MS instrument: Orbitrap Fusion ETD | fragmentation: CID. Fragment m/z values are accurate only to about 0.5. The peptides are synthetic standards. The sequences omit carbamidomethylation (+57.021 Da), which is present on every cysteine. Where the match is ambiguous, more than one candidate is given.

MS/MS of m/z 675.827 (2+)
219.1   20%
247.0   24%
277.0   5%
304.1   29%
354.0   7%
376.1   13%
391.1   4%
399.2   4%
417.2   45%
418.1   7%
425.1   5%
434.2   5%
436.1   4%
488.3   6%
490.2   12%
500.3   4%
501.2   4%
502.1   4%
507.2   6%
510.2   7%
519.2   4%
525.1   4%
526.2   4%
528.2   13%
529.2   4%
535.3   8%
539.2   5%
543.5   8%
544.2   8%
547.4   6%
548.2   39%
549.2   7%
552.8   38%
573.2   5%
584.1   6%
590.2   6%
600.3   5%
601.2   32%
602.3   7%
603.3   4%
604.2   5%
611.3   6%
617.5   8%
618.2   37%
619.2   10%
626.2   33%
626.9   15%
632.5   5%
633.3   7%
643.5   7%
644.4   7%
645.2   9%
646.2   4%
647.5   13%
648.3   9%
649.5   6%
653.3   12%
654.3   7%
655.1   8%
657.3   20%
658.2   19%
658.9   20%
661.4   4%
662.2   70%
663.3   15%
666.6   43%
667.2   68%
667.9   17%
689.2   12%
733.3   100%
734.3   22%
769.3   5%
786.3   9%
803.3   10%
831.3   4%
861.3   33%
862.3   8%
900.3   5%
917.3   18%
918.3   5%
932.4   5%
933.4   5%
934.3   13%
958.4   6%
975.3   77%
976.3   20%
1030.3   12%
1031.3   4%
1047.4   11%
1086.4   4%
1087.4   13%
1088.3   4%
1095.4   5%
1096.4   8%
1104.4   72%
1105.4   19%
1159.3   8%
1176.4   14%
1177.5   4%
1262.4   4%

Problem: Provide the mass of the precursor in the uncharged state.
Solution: With 1.00728 as the proton mass, (m/z − 1.00728) × 2 = 1349.639 Da.

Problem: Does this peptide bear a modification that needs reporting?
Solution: Nope.

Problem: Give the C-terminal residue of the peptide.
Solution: Arginine, symbol R.

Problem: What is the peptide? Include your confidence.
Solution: {"VFENQANMLER": 0.99}

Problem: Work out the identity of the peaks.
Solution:
- 733.3: y6
- 975.3: y8
- 1104.4: y9
- 662.2: y5
- 417.2: y3
- 666.6: prec-H2O++
- 548.2: y4
- 552.8: y9++
- 618.2: b5
- 626.2: y10++
- 861.3: y7
- 601.2: b5-NH3
- 304.1: y2
- 247.0: b2
- 734.3: y6 isotope
- 976.3: y8 isotope
- 219.1: a2
- 1105.4: y9 isotope
- 917.3: b8-NH3
- 663.3: y5 isotope
- 1176.4: b10
- 1087.4: y9-NH3
- 376.1: b3
- 934.3: b8
- 1030.3: b9-NH3
- 689.2: b6
- 490.2: b4
- 1047.4: b9
- 619.2: b5 isotope
- 803.3: b7
- 786.3: b7-NH3
- 645.2: y5-NH3
- 1159.3: b10-NH3
- 862.3: y7 isotope
- 549.2: y4 isotope
- 602.3: b5-NH3 isotope
- 418.1: y3 isotope
- 958.4: y8-NH3
- 590.2: a5
- 918.3: b8-NH3 isotope
- 600.3: b5-H2O
- 1086.4: y9-H2O
- 646.2: y5-NH3 isotope
- 1177.5: b10 isotope
- 1031.3: b9-NH3 isotope
- 1088.3: y9-NH3 isotope
- 399.2: y3-H2O